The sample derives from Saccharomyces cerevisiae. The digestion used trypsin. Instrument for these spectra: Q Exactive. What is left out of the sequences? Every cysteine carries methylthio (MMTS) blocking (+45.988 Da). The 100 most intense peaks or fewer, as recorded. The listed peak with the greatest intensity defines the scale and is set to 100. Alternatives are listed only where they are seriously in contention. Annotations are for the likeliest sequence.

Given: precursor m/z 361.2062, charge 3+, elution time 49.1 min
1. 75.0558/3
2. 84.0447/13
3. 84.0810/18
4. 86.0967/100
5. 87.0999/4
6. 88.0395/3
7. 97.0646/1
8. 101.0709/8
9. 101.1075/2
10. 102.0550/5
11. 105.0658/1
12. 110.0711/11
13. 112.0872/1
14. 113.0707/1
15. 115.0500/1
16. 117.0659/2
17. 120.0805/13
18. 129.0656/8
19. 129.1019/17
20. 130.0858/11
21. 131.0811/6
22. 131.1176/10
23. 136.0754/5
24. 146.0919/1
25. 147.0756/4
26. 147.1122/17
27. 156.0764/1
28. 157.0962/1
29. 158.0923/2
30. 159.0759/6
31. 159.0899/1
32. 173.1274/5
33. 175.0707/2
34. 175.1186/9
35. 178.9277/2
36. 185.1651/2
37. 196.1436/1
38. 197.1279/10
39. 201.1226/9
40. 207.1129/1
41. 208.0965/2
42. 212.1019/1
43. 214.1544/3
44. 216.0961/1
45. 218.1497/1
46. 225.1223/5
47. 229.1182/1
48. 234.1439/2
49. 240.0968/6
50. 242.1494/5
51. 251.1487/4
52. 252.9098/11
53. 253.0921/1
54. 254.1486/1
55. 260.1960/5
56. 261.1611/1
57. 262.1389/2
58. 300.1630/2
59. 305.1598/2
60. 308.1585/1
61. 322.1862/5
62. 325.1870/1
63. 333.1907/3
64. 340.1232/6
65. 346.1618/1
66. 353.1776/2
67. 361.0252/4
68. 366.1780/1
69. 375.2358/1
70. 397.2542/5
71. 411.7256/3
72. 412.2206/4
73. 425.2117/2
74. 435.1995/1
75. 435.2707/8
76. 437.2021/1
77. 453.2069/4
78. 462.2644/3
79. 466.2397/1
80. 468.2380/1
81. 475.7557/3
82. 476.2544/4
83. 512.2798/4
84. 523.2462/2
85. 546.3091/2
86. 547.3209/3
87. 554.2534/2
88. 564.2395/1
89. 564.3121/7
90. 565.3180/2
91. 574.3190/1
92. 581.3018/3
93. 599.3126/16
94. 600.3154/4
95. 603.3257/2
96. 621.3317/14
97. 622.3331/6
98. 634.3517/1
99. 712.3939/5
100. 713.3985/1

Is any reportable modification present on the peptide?
No, none.

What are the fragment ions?
  147.1122 y1 +K
  260.1960 y2 +L
  397.2542 y3 +H
  512.2798 y4 +D
  599.3126 y5 +S
  300.1630 y5²⁺
  712.3939 y6 +I
  242.1494 b2 +LQ
  129.1019 y1-H2O
  130.0858 y1-NH3
  581.3018 y5-H2O
  411.7256 y7-H2O²⁺
  412.2206 y7-NH3²⁺
  475.7557 y8-H2O²⁺
  225.1223 b2-NH3
  353.1776 b3-NH3
  214.1544 a2
  173.1274 internal IS-CO
  201.1226 internal IS
  251.1487 internal HL
  253.0921 internal DH
  340.1232 internal SDH
  366.1780 internal DHL
  453.2069 internal ISDH
  84.0447 Imm-Q-NH3
  84.0810 Imm-K-NH3
  86.0967 Imm-L/I
  88.0395 Imm-D
  101.0709 Imm-Q
  101.1075 Imm-K
  110.0711 Imm-H
  87.0999 Imm-L/I M+1
  600.3154 y5 M+1
  713.3985 y6 M+1

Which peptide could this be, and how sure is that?
* LQQISDHLK, almost certain